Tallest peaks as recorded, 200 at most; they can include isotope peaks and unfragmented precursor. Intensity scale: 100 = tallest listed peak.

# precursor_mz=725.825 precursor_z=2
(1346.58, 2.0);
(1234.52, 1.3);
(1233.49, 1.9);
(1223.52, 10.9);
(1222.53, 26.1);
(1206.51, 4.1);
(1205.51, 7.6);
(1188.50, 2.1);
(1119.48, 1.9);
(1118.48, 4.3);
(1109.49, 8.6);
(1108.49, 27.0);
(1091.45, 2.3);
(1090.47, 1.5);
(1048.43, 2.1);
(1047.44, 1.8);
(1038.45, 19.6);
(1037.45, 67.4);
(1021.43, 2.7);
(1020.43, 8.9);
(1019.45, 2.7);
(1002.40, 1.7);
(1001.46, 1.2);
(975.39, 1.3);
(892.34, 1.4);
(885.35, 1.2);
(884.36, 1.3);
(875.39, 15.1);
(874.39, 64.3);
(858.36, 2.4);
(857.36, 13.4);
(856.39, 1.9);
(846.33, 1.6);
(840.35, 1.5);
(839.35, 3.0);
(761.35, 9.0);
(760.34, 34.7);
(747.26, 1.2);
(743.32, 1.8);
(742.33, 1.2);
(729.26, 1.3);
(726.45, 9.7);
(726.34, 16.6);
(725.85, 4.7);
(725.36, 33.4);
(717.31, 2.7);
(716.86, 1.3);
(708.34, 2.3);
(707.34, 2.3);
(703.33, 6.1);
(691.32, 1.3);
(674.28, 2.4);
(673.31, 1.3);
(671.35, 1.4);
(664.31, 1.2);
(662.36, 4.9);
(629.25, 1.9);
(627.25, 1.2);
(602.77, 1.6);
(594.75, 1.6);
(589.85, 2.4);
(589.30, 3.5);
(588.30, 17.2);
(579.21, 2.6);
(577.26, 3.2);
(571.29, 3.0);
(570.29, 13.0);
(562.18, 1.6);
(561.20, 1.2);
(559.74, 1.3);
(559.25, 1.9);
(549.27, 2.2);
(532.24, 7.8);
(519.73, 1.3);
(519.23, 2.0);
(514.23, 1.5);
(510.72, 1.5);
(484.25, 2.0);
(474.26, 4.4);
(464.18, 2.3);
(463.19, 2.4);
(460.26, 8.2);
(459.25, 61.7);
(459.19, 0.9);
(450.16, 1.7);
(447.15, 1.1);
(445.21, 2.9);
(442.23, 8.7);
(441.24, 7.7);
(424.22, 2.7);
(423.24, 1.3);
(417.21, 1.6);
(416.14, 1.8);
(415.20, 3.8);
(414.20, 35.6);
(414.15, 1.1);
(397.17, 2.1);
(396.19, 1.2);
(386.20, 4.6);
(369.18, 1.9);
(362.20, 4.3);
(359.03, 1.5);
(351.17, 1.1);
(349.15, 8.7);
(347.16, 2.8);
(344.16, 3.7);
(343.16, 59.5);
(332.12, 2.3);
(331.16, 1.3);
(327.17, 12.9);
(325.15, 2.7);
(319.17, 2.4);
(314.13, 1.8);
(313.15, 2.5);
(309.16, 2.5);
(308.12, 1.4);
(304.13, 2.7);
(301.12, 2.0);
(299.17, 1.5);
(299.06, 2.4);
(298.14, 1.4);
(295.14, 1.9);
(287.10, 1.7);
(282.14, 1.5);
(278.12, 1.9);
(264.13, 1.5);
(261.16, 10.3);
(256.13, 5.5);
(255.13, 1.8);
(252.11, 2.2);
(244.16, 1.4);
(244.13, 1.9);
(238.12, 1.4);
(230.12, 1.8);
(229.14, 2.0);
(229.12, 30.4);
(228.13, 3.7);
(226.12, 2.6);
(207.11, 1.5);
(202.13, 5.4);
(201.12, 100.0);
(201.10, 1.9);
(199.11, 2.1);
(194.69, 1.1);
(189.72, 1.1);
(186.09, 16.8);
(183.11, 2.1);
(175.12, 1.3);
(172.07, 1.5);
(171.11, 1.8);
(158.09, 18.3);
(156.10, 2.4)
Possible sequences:
* DINAYNGDEPTNK | confident, 99%
PTMs: none | Elemental formula: C60H91N17O25 | Bonds covered: 10 of 12
Annotation: 261.16 (y2) | 362.20 (y3) | 459.25 (y4) | 588.30 (y5) | 703.33 (y6) | 760.34 (y7) | 874.39 (y8) | 1037.45 (y9) | 519.23 (y9 2+) | 1108.49 (y10) | 1222.53 (y11) | 229.12 (b2) | 343.16 (b3) | 414.20 (b4) | 577.26 (b5) | 244.13 (y2-NH3) | 441.24 (y4-H2O) | 442.23 (y4-NH3) | 570.29 (y5-H2O) | 742.33 (y7-H2O) | 743.32 (y7-NH3) | 857.36 (y8-NH3) | 1019.45 (y9-H2O) | 1020.43 (y9-NH3) | 510.72 (y9-NH3 2+) | 1090.47 (y10-H2O) | 1091.45 (y10-NH3) | 1205.51 (y11-NH3) | 602.77 (y11-H2O 2+) | 325.15 (b3-H2O) | 396.19 (b4-H2O) | 397.17 (b4-NH3) | 559.25 (b5-H2O) | 846.33 (b8-NH3) | 201.12 (a2) | 386.20 (a4) | 549.27 (a5) | 717.31 (precursor-NH3 2+) | 158.09 (int NA-CO) | 171.11 (int PT-CO) | 172.07 (int NG) | 186.09 (int NA) | 199.11 (int PT) | 228.13 (int IN) | 278.12 (int YN) | 287.10 (int NGD) | 295.14 (int PTN-H2O) | 299.17 (int INA) | 313.15 (int PTN) | 349.15 (int NAY) | 416.14 (int NGDE) | 450.16 (int YNGD) | 463.19 (int NAYN) | 202.13 (a2 M+1) | 230.12 (b2 M+1) | 344.16 (b3 M+1) | 415.20 (b4 M+1) | 460.26 (y4 M+1) | 519.73 (y9 2+ M+1) | 571.29 (y5-H2O M+1) | 589.30 (y5 M+1) | 761.35 (y7 M+1) | 858.36 (y8-NH3 M+1) | 875.39 (y8 M+1) | 1021.43 (y9-NH3 M+1) | 1038.45 (y9 M+1) | 1109.49 (y10 M+1) | 1206.51 (y11-NH3 M+1)

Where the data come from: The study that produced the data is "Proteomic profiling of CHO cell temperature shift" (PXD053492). Sample from Cricetulus griseus. Recorded for this sample: strain: CHO-K1 (monoclonal antibody producing); material: cells; medium: SFM-II; treatment: temperature shift to 31 °C. Digestion enzyme: trypsin. Note that the data were acquired on Orbitrap Eclipse with HCD fragmentation.